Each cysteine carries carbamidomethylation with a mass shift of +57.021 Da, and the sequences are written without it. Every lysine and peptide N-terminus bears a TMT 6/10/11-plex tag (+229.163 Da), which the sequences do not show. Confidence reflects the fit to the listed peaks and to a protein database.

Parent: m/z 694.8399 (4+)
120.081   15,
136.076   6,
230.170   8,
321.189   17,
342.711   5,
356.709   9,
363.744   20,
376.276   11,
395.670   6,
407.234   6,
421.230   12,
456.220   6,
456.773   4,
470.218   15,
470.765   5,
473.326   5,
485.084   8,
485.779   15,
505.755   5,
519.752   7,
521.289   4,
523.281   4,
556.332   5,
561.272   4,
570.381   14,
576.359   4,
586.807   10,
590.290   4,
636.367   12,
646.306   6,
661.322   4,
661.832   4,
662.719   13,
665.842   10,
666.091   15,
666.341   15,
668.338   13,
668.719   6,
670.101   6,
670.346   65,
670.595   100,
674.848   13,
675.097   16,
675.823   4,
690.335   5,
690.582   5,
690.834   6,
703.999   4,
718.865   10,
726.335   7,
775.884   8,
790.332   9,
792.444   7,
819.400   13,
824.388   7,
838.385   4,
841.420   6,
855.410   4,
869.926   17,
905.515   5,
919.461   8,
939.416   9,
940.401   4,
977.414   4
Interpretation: RWS[+79.9663]AEVTSNTYSDEDRPPK, 99%
Formula: C111[13C]8H185N30[15N]2O42P; Theoretical neutral mass: 2775.3271 Da; Precursor mass error: +1.2 ppm; Intensity explained: 61%; Backbone bonds with an ion: 12 of 18; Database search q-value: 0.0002; Source protein: ERBB receptor feedback inhibitor 1 (Errfi1, Q99JZ7); Residues: 299-317; Organism: Mus musculus; Precursor neutral mass: 2775.330 Da; Residues whose order the peaks leave open: R1-E5, S12-D13, E14-D15
Labelled peaks: 376.276: y(1), 473.326: y(2), 570.381: y(3), 363.744: y(4) 2+, 485.779: y(6) 2+, 586.807: y(8) 2+, 668.338: y(9) 2+, 718.865: y(10) 2+, 775.884: y(11) 2+, 819.400: y(12) 2+, 869.926: y(13) 2+, 919.461: y(14) 2+, 470.218: b(5) 2+, 519.752: b(6) 2+, 321.189: b(3)-H3PO4 2+, 356.709: b(4)-H3PO4 2+, 421.230: b(5)-H3PO4 2+, 470.765: b(6)-H3PO4 2+, 521.289: b(7)-H3PO4 2+, 561.272: b(7)-H2O 2+, 670.346: precursor-H3PO4 4+, 690.335: precursor-H2O 4+, 690.582: precursor-NH3 4+, 136.076: imm. Y, 230.170: cleaved tag, 670.595: precursor-H3PO4 4+ M+1, 690.834: precursor-NH3 4+ M+1

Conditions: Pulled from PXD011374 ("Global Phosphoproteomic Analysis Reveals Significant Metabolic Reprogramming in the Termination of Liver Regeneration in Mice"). The biological material was derived from Mus musculus. Liver lysed in 8 M urea, reduced, alkylated and trypsin-digested. Peptides TMT-labelled and pooled, fractionated by high-pH reverse-phase HPLC into 12 fractions, IMAC phosphopeptide enrichment, then LC-MS/MS on a Q Exactive Plus. Sample details: material: liver; extract: phosphopeptides (IMAC enrichment). Enzyme: trypsin. Data were collected with HCD fragmentation on Q Exactive Plus.